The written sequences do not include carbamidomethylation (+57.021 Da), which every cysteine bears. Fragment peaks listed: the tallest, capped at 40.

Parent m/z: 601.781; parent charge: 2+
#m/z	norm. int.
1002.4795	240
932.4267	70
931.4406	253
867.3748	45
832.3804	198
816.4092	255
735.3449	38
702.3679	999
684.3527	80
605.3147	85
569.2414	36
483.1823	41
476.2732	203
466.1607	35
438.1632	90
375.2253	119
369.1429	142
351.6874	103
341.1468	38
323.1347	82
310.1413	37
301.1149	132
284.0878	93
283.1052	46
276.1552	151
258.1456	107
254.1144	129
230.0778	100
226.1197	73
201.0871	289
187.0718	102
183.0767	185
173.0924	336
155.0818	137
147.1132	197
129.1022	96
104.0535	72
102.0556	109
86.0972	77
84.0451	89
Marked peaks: imm. E-H2O at 84.0451, a1 at 102.0556, y1-H2O at 129.1022, y1 at 147.1132, a2 at 173.0924, b2-H2O at 183.0767, AD internal at 187.0718, b2 at 201.0871, DN internal at 230.0778, b3-H2O at 254.1144, y2-H2O at 258.1456, y2 at 276.1552, ADN internal at 301.1149, NPE-H2O internal at 323.1347, NPE internal at 341.1468, y6++ at 351.6874, b4-H2O at 369.1429, y3 at 375.2253, y4 at 476.2732, b5-H2O at 483.1823, y5 at 605.3147, y6-H2O at 684.3527, y6 at 702.3679, y7 at 816.4092, y8 at 931.4406, y9 at 1002.4795
Proposed peptide: EAADNPETVEK [99%]
Modified residues: none
Chemical formula: C49H79N13O22
Monoisotopic mass: 1201.5463 Da
Backbone bonds with an ion: 9 of 10
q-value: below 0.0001
Protein match: 60S ribosomal protein L13 (NEZAVI_LOCUS3535, A0A9P0E5P8)
Species: Nezara viridula
Precursor neutral mass: 1201.547 Da
Order not shown by the fragments: E1-A2

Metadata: Sampled organism(s): Nezara viridula. Sample details: material: salivary glands; sex and stage: mature female; extract: soluble protein extract, trypsin digest. Digestion was done with trypsin. What were the spectra measured on? Q Exactive Plus.